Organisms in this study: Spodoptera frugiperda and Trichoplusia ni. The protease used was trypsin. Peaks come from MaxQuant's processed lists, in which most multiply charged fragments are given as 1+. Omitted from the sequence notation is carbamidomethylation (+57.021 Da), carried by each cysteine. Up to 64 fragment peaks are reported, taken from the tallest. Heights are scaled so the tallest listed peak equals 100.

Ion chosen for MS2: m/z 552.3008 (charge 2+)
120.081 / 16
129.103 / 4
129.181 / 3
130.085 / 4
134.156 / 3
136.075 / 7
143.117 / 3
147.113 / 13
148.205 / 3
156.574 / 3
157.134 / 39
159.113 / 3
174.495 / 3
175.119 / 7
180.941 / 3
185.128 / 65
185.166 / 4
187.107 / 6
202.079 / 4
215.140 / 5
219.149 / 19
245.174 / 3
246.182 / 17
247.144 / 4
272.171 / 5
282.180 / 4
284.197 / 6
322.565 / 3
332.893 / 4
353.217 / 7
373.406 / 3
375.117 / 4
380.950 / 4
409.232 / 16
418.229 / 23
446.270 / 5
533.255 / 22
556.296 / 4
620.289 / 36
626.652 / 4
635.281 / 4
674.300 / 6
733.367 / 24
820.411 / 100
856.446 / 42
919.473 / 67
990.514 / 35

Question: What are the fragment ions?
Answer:
mz,ion
820.411,y8
919.473,y9
185.128,b2
157.134,a2
620.289,y6
990.514,y10
733.367,y7
418.229,y4
533.255,y5
246.182,y2
147.113,y1
353.217,b4-H2O
187.107,int(VS)
284.197,b3
129.103,y1-H2O
130.085,y1-NH3
375.117,int(SN(deam)GD)
159.113,int(VS-CO)

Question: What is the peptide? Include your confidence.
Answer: IAVSLSN(deam)GDVK
ID confidence: 0.99

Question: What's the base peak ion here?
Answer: The annotation at m/z 820.411 is y8, which stands for the last 8 residues (SLSNGDVK), charge 1+.

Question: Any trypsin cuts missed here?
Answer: Zero missed sites.

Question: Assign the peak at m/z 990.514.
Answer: Assignment for m/z 990.514: y10, i.e. the last 10 residues (AVSLSNGDVK), charge 1+.

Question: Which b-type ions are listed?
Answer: b2 and b3.